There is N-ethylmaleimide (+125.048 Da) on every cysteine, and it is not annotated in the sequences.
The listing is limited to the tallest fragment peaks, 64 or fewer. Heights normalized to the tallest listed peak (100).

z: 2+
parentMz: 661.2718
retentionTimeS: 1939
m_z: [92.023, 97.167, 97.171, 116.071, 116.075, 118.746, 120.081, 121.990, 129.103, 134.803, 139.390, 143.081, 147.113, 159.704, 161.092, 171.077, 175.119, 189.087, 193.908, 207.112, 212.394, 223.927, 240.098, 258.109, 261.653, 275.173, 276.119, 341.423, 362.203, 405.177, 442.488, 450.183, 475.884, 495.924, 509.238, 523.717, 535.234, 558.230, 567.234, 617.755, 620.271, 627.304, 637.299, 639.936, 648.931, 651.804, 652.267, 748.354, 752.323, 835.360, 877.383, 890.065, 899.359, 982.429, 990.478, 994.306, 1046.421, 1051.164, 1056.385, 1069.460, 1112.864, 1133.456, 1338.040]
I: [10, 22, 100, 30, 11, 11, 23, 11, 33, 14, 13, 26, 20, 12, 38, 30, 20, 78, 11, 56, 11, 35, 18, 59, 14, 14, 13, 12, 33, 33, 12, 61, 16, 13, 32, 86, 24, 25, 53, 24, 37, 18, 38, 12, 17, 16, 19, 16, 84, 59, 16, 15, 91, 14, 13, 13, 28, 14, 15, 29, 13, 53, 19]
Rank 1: STSFM[+15.9949]DQM[+15.9949]SGAK (very high)
Formula: C52H84N14O22S2
Error: -2.7 ppm
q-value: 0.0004
Annotation:
ion	m/z
immonium F	120.081
y1-H2O	129.103
y1	147.113
a2	161.092
b2-H2O	171.077
b2	189.087
b3-H2O	258.109
y3	275.173
b3	276.119
y4	362.203
b4-H2O	405.177
y8++	450.183
y5	509.238
y9++	523.717
y10-CH4SO++	535.234
y10-H2O++	558.230
y10++	567.234
y11++	617.755
y6-NH3	620.271
y6	637.299
precursor-H2O++	652.267
y7	752.323
y8-CH4SO	835.360
y8	899.359
y9-CH4SO	982.429
y9	1046.421
y10-CH4SO	1069.460
y10	1133.456

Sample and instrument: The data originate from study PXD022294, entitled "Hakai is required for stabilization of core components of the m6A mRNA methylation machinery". Organism: Drosophila melanogaster. Recorded for this sample: strain: S2R+; material: cells; genotype: control knockdown (lacZ dsRNA). Protease used: trypsin. Data were collected with HCD fragmentation on Q Exactive Plus.